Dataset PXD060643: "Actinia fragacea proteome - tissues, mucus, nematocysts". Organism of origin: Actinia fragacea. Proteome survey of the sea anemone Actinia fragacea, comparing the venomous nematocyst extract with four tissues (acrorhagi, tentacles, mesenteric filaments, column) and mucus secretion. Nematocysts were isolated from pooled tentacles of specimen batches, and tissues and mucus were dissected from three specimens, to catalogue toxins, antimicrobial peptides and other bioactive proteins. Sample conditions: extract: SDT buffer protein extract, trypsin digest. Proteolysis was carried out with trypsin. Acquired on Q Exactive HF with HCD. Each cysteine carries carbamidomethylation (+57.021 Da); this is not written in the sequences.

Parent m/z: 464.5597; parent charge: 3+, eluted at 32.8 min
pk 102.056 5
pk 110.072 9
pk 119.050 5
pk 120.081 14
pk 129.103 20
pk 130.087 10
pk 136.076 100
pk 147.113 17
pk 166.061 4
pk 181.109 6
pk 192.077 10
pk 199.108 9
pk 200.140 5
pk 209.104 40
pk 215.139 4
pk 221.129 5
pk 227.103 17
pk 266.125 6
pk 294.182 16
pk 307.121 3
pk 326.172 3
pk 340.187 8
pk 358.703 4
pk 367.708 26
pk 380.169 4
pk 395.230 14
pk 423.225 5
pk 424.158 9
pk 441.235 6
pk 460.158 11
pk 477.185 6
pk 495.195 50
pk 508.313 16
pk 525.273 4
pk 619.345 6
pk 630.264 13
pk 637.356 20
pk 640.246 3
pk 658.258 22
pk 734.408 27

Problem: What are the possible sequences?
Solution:
1. AHGGGDYPELTFK [confident, 99%]

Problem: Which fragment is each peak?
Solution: 147.11 y1 | 294.18 y2 | 395.23 y3 | 508.31 y4 | 637.36 y5 | 734.41 y6 | 367.71 y6^2 | 209.10 b2 | 266.13 b3 | 380.17 b5 | 495.20 b6 | 658.26 b7 | 129.10 y1-18 | 130.09 y1-17 | 619.35 y5-18 | 358.70 y6-18^2 | 477.19 b6-18 | 640.25 b7-18 | 181.11 a2 | 630.26 a7 | 199.11 int PE-28 | 215.14 int LT | 227.10 int PE | 340.19 int PEL | 441.24 int PELT | 102.06 immonium E | 110.07 immonium H | 120.08 immonium F | 136.08 immonium Y

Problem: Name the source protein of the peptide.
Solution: von Willebrand factor A domain-containing protein 7-like (LOC116307139, A0A6P8J0W6, Actinia tenebrosa), residues 257 to 269.